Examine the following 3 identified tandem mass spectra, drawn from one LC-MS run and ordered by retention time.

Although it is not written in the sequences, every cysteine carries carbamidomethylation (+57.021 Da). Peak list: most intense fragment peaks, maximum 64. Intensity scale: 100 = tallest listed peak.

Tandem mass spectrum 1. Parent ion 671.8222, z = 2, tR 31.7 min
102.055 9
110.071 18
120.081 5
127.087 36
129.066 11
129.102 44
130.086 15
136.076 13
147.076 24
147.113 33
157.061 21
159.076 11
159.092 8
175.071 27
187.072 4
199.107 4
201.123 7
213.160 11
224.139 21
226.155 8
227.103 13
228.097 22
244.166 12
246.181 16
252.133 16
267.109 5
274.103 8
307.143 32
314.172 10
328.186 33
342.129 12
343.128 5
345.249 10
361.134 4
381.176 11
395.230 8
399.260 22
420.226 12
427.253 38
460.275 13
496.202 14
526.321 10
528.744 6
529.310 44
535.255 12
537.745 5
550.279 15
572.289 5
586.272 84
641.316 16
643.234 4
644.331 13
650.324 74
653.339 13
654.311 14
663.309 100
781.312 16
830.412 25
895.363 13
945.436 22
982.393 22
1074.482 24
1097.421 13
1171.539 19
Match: (+43.01)-KPEDWDERPK (very strong, 99%)
Ion assignments:
| m/z | ion |
|---|---|
| 147.11 | y1 |
| 244.17 | y2 |
| 529.31 | y4 |
| 644.33 | y5 |
| 830.41 | y6 |
| 945.44 | y7 |
| 1074.48 | y8 |
| 537.75 | y8++ |
| 1171.54 | y9 |
| 586.27 | y9++ |
| 129.10 | y1-H2O |
| 130.09 | y1-NH3 |
| 226.16 | y2-H2O |
| 528.74 | y8-H2O++ |
| 252.13 | b2-NH3 |
| 381.18 | b3-NH3 |
| 496.20 | b4-NH3 |
| 663.31 | parent-NH3++ |
| 342.13 | int(PED) |
| 643.23 | int(PEDWD) |
| 102.06 | Imm-E |
| 159.09 | Imm-W |

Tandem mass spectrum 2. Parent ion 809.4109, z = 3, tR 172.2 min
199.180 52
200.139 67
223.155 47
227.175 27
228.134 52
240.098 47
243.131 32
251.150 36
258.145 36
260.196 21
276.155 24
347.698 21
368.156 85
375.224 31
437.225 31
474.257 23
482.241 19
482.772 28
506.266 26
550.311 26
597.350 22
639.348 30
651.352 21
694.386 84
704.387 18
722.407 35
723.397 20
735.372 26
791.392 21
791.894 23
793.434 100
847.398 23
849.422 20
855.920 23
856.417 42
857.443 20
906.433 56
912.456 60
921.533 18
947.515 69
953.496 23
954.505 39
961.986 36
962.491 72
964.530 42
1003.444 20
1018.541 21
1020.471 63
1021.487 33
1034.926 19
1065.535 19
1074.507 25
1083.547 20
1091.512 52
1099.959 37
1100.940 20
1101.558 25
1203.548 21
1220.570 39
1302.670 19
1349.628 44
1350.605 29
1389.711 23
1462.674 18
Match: HIWITAAK(+43.01)LEEANGNTQMVEK (very strong, 99%)
Ion assignments:
| m/z | ion |
|---|---|
| 276.16 | y2 |
| 375.22 | y3 |
| 506.27 | y4 |
| 735.37 | y6 |
| 849.42 | y7 |
| 906.43 | y8 |
| 1020.47 | y9 |
| 1091.51 | y10 |
| 1220.57 | y11 |
| 1462.67 | y13 |
| 251.15 | b2 |
| 437.23 | b3 |
| 550.31 | b4 |
| 651.35 | b5 |
| 722.41 | b6 |
| 793.43 | b7 |
| 964.53 | b8 |
| 482.77 | b8++ |
| 258.15 | y2-H2O |
| 1003.44 | y9-NH3 |
| 1074.51 | y10-NH3 |
| 1203.55 | y11-NH3 |
| 704.39 | b6-H2O |
| 947.52 | b8-NH3 |
| 474.26 | b8-NH3++ |
| 1389.71 | b12-NH3 |
| 223.16 | a2 |
| 243.13 | int(LE) |

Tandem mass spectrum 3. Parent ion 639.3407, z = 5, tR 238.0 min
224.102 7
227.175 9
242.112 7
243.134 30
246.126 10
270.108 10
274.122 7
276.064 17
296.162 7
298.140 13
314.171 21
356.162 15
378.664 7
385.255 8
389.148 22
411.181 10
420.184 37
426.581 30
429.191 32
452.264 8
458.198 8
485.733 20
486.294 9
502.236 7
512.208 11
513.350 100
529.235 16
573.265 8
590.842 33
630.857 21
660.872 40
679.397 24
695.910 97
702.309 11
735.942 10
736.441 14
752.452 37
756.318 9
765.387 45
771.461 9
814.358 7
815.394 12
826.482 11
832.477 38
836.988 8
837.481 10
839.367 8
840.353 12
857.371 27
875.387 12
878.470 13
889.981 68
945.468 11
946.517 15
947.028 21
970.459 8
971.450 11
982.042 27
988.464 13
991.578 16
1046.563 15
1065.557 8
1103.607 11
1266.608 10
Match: (+43.01)-KDGNASGTTLLEALDCILPPTRPTDKPLR (very strong, 99%)
Ion assignments:
| m/z | ion |
|---|---|
| 385.26 | y3 |
| 513.35 | y4 |
| 826.48 | y7 |
| 590.84 | y10++ |
| 426.58 | y11+++ |
| 695.91 | y12++ |
| 752.45 | y13++ |
| 889.98 | y15++ |
| 946.52 | y16++ |
| 982.04 | y17++ |
| 1046.56 | y18++ |
| 458.20 | b4 |
| 529.24 | b5 |
| 875.39 | b9 |
| 988.46 | b10 |
| 630.86 | y11-NH3++ |
| 270.11 | b2-NH3 |
| 512.21 | b5-NH3 |
| 378.66 | b8-H2O++ |
| 857.37 | b9-H2O |
| 429.19 | b9-H2O++ |
| 970.46 | b10-H2O |
| 971.45 | b10-NH3 |
| 485.73 | b10-H2O++ |
| 227.18 | int(LL) |
| 243.13 | int(LE) |
| 246.13 | int(CI-CO) |
| 274.12 | int(CI) |
| 276.06 | int(DC) |
| 296.16 | int(PPT) |
| 314.17 | int(LEA) |
| 389.15 | int(LDC) |
| 452.26 | int(PPTR) |
| 502.24 | int(LDCI) |

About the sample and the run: The sample was prepared from Homo sapiens. The sample: strain: LoVo. Digestion: trypsin. Fragmentation | HCD.